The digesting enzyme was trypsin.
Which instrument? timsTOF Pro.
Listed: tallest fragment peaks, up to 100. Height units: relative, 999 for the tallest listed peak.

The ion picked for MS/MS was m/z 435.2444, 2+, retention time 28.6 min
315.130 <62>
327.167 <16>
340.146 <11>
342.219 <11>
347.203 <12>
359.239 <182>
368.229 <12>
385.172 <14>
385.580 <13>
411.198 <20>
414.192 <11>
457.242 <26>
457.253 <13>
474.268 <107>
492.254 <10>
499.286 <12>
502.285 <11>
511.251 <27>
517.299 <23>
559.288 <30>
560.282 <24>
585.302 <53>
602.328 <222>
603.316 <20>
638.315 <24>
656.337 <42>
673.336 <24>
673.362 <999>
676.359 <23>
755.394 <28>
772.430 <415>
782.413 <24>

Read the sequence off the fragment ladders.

Precursor record: m/z 435.2444 | charge 2+ | neutral mass 868.474 Da.

Starting from water plus a proton (19.018), the y series reads from the C-terminus:
y? 359.239: +340.221 = an unassigned stretch
y? 474.268: +115.029 = D
y? 602.328: +128.060 = Q
y? 673.362: +71.034 = A
y? 772.430: +99.068 = V
Gap from the last y ion to MH+: 97.05 = P

So far the sequence reads PVAQD[340.221], with masses in place of the unread parts.

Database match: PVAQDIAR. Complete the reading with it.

340.221 Da is IAR, whose residues add up to 340.222.
Its calculated mass is 868.477 Da, and the precursor gives 868.474.

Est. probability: 0.99
Annotated peaks: y6 at 673.362 | y7 at 772.430 | y5 at 602.328 | y3 at 359.239 | y4 at 474.268 | int(AQD) at 315.130 | y5-NH3 at 585.302 | y6-NH3 at 656.337 | b5 at 511.251 | y4-NH3 at 457.242